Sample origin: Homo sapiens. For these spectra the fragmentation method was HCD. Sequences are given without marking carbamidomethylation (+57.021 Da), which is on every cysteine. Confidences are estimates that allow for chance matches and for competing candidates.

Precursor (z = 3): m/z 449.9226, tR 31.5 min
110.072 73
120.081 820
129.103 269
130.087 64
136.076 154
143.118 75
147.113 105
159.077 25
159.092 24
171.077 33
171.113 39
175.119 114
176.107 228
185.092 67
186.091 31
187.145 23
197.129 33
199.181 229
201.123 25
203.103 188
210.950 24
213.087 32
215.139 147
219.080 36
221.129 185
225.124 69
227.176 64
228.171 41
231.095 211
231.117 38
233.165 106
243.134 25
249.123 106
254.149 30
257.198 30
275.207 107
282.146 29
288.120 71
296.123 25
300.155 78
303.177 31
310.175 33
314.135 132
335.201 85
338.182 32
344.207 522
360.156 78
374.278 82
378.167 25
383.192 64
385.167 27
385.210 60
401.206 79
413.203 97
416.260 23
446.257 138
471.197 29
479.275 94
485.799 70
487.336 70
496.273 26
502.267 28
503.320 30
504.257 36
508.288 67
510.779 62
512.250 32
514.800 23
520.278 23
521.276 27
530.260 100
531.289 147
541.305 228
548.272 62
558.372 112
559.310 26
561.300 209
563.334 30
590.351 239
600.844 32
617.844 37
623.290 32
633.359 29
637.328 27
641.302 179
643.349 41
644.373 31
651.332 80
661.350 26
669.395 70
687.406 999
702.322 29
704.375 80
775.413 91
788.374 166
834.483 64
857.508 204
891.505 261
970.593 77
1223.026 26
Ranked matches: {"FTELGLPSEVKK": "99%"}
Molecular formula: C62H102N14O19
Calculated mass: 1346.7446 Da
Precursor error: +1.0 ppm
Backbone bonds with an ion: 11 of 11
Neutral mass: 1346.746 Da
Peak assignments: 147.113 y1 | 275.207 y2 | 374.278 y3 | 503.320 y4 | 590.351 y5 | 687.406 y6 | 344.207 y6^2 | 857.508 y8 | 970.593 y9 | 485.799 y9^2 | 600.844 y11^2 | 249.123 b2 | 378.167 b3 | 548.272 b5 | 661.350 b6 | 129.103 y1-H2O | 130.087 y1-NH3 | 257.198 y2-H2O | 669.395 y6-H2O | 335.201 y6-H2O^2 | 231.117 b2-H2O | 360.156 b3-H2O | 530.260 b5-H2O | 643.349 b6-H2O | 221.129 a2 | 520.278 a5 | 633.359 a6 | 143.118 int. LG-CO | 171.113 int. LG | 185.092 int. PS | 215.139 int. EL-CO | 225.124 int. EL-H2O | 228.171 int. VK | 243.134 int. EL | 282.146 int. ELG-H2O | 296.123 int. PSE-H2O | 300.155 int. ELG | 314.135 int. PSE | 401.206 int. TELG | 413.203 int. PSEV | 120.081 imm(F)